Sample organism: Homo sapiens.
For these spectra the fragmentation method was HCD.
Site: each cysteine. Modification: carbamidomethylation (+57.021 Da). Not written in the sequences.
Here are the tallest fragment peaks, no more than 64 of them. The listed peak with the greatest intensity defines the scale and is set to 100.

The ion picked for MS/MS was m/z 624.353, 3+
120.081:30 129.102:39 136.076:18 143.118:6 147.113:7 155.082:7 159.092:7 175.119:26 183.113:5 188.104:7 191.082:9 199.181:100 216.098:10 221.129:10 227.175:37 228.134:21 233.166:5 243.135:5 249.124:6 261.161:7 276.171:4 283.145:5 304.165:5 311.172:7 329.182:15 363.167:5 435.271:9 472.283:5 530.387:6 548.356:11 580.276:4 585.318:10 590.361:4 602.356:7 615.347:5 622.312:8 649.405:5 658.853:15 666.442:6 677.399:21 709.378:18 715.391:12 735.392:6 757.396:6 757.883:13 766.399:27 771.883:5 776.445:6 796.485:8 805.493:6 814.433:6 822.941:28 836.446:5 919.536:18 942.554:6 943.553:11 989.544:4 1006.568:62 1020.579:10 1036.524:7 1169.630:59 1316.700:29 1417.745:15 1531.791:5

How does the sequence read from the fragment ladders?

The precursor ion (m/z 624.353, charge 3+) has a neutral mass of 1870.037 Da.

y ladder, read from the C-terminal end, beginning with water plus a proton (19.018):
y1 175.119: +156.101 = R
y3 435.271: +260.152 = tentatively F + L/I, order unknown
y4 548.356: +113.085 = L/I
y5 677.399: +129.043 = E
y6 805.493: +128.094 = K
y7 919.536: +114.043 = N
y8 1006.568: +87.032 = S
y9 1169.630: +163.062 = Y
y10 1316.700: +147.070 = F
y11 1417.745: +101.045 = T
y12 1531.791: +114.046 = N
Step from the final y ion to the whole peptide (MH+): 339.25 = a gap (residues unknown)

Result: [339.25 Da]NTFYSNKEL[260.152 Da]R, incomplete where a mass is shown. Read L as L or I.

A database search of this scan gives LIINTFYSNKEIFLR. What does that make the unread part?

The gap of 339.25 is LII, calculated 339.252.
The gap of 260.152 is FL, calculated 260.152.
Whole peptide: calculated 1870.035 Da, measured 1870.037.

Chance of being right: 0.99
Marked peaks:
* 175.119 = y1
* 435.271 = y3
* 548.356 = y4
* 677.399 = y5
* 805.493 = y6
* 919.536 = y7
* 1006.568 = y8
* 1169.630 = y9
* 585.318 = y9(2+)
* 1316.700 = y10
* 658.853 = y10(2+)
* 1417.745 = y11
* 709.378 = y11(2+)
* 1531.791 = y12
* 766.399 = y12(2+)
* 822.941 = y13(2+)
* 227.175 = b2
* 989.544 = y8-NH3
* 757.396 = y12-H2O(2+)
* 757.883 = y12-NH3(2+)
* 814.433 = y13-NH3(2+)
* 199.181 = a2
* 188.104 = internal-NT-CO
* 216.098 = internal-NT
* 221.129 = internal-TF-CO
* 228.134 = internal-IN
* 233.166 = internal-IF-CO
* 243.135 = internal-EI
* 249.124 = internal-TF
* 261.161 = internal-IF
* 311.172 = internal-INT-H2O
* 329.182 = internal-INT
* 363.167 = internal-NTF
* 120.081 = immonium F
* 136.076 = immonium Y